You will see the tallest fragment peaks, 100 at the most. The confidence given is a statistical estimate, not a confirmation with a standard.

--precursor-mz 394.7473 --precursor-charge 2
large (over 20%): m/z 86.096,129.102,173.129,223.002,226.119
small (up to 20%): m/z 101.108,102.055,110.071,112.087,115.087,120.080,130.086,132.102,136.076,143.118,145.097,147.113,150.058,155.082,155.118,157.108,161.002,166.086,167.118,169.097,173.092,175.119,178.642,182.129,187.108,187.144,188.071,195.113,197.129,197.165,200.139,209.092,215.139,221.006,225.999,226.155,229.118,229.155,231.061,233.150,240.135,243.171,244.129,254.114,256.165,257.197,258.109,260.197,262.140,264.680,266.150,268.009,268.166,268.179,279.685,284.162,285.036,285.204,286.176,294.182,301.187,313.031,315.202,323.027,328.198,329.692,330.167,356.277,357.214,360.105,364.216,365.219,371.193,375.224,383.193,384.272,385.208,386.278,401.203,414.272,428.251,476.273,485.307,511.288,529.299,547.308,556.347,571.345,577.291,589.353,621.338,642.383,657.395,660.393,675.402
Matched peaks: {"132.10": "y(1) +L", "260.20": "y(2) +K", "375.22": "y(3) +D", "589.35": "y(5) +TL", "660.39": "y(6) +A", "200.14": "b(2) +KA", "301.19": "b(3) +T", "414.27": "b(4) +L", "529.30": "b(5) +D", "657.40": "b(6) +K", "243.17": "y(2)-NH3", "357.21": "y(3)-H2O", "571.35": "y(5)-H2O", "286.18": "y(5)-H2O^2", "642.38": "y(6)-H2O", "182.13": "b(2)-H2O", "284.16": "b(3)-NH3", "511.29": "b(5)-H2O", "101.11": "a(1)", "386.28": "a(4)", "330.17": "int(TLD)", "401.20": "int(ATLD)", "86.10": "immonium L/I"}
Possible identities:
#1 KATLDKL | 98%
Formula: C35H65N9O11
Theoretical neutral mass: 787.4804 Da
Share of listed intensity explained: 25%
Measured neutral mass: 787.480 Da
Peptide ends: one end was not made by the enzyme
Residues whose order the peaks leave open: none

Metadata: Sample origin: Caenorhabditis elegans. Sample details: strain: syp-4::ha(ie29); gfp::cosa-1(meIs8); genotype: HA-tagged SYP-4, GFP-tagged COSA-1; material: meiotic nuclei from germline; time: young adult (48 hours after L1); medium: peptone-enriched nematode growth medium with E. coli OP50; treatment: bait: anti-HA antibody (SYP-4::HA); extract: anti-HA immunoprecipitation, in-gel digestion. Digestion enzyme: chymotrypsin.